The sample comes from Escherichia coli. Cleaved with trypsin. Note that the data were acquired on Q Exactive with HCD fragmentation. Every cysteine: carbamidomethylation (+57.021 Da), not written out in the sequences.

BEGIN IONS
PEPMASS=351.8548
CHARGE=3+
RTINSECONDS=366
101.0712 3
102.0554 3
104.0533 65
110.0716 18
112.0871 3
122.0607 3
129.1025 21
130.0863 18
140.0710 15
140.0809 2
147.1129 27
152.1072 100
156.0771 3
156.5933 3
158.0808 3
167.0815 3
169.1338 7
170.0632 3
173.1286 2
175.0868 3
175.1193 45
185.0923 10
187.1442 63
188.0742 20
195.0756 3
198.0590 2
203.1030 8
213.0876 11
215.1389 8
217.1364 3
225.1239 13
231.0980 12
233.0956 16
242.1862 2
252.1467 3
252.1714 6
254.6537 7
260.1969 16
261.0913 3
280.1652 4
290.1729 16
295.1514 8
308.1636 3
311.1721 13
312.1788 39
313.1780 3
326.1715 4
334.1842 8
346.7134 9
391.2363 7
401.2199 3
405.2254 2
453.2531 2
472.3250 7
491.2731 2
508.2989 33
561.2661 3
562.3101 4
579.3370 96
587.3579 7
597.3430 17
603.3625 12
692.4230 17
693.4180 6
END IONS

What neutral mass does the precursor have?
Applying (m/z − 1.00728) × 3 yields 1052.543 Da.

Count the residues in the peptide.
Residue count: 8.

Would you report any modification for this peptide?
Yes, the peptide is modified: crotonylation on K6.

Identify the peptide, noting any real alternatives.
METIAK[Crotonyl]HR (very strong, 99%)

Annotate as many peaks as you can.
y1+ = 175.1193, y2+ = 312.1788, y2++ = 156.5933, y3+ = 508.2989, y3++ = 254.6537, y4+ = 579.3370, y4++ = 290.1729, y5+ = 692.4230, y5++ = 346.7134, b2+ = 261.0913, y2-NH3+ = 295.1514, y3-NH3+ = 491.2731, y4-NH3+ = 562.3101, a2+ = 233.0956, internal TI-CO = 187.1442, internal ET-CO = 203.1030, internal ET-H2O = 213.0876, internal TI = 215.1389, internal ET = 231.0980, internal AK[Crotonyl]H = 405.2254, Imm-E = 102.0554, Imm-M = 104.0533, Imm-H = 110.0716, Imm-R-NH3 = 112.0871